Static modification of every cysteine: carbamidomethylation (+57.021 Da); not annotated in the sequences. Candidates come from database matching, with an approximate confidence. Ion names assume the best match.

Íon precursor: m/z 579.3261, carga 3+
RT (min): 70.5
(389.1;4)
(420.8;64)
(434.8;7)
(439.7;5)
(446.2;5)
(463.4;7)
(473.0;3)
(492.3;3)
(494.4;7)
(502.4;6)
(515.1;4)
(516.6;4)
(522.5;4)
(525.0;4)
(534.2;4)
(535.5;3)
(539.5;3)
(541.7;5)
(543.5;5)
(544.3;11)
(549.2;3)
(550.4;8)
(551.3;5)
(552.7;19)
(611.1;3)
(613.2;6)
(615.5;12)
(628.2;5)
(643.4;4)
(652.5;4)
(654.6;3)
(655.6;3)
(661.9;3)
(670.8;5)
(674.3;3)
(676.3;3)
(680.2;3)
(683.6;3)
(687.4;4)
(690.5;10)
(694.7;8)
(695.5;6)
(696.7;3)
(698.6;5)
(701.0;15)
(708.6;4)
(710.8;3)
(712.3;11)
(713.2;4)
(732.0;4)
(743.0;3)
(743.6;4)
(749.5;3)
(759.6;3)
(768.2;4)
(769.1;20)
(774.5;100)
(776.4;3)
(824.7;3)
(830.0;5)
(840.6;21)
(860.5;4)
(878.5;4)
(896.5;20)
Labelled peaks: y13++ (774.5), y7++ (420.8), y7 (840.6), b8 (896.5), y12++ (701.0), y5 (615.5), y4 (502.4), y6 (743.6), b7 (749.5)
Match: STFDKLGFPQILLEK
Estimated probability: 99%
PTMs: none
Molecular formula: C82H130N18O23
Error: +0.5 ppm
Cleavages seen: 7 of 14
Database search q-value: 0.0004
From protein: Rho GTPase-activating protein 39 (Arhgap39, P59281)
Location: 613-627
Species: Mus musculus
Observed mass: 1734.956 Da
Order taken from the database: S1-T2, D4-G7, L12-K15

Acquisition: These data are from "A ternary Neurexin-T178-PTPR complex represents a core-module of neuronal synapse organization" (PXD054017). Species listed for the study: Mus musculus and Rattus norvegicus. Recorded for this sample: material: brain membrane fraction; treatment: affinity purification with anti-RTN4R; method: Orbitrap Elite, CID top10. Proteolytic enzyme: trypsin. Low-resolution MS/MS; allow 0.5 m/z on fragment masses.